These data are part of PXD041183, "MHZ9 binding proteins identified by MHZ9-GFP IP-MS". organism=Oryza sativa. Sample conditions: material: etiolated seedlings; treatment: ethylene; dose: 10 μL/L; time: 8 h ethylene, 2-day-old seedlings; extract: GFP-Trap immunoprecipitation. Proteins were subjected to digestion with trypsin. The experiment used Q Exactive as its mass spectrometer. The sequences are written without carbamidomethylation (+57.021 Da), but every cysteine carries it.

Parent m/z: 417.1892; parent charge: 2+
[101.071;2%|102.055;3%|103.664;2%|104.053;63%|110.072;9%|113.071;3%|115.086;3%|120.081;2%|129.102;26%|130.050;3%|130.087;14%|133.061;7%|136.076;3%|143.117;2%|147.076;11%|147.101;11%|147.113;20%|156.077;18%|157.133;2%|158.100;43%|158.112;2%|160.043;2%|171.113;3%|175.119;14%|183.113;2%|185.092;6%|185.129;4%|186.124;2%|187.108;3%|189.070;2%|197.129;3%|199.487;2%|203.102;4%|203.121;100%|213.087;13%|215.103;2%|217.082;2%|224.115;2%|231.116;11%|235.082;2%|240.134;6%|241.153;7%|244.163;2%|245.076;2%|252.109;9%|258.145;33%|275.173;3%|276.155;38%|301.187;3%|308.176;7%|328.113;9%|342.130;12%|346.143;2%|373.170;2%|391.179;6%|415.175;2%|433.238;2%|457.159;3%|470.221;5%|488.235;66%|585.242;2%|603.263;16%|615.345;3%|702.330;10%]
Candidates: {"MVDPDEK": 0.99}
Mods: none
Calculated monoisotopic mass: 832.3637 Da
Error: +0.2 ppm
Cleavages seen: 6 of 6
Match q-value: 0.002
Species: Oryza sativa
Neutral mass: 832.364 Da
Explained peaks:
  147.113 y(1)
  276.155 y(2)
  391.179 y(3)
  488.235 y(4)
  603.263 y(5)
  702.330 y(6)
  231.116 b(2)
  346.143 b(3)
  129.102 y(1)-H2O
  130.087 y(1)-NH3
  258.145 y(2)-H2O
  373.170 y(3)-H2O
  470.221 y(4)-H2O
  203.121 a(2)
  185.092 int(DP-CO)
  187.108 int(VD-CO)
  213.087 int(DP)
  215.103 int(VD)
  217.082 int(DE-CO)
  245.076 int(DE)
  328.113 int(DPD)
  342.130 int(PDE)
  457.159 int(DPDE)
  102.055 imm E
  104.053 imm M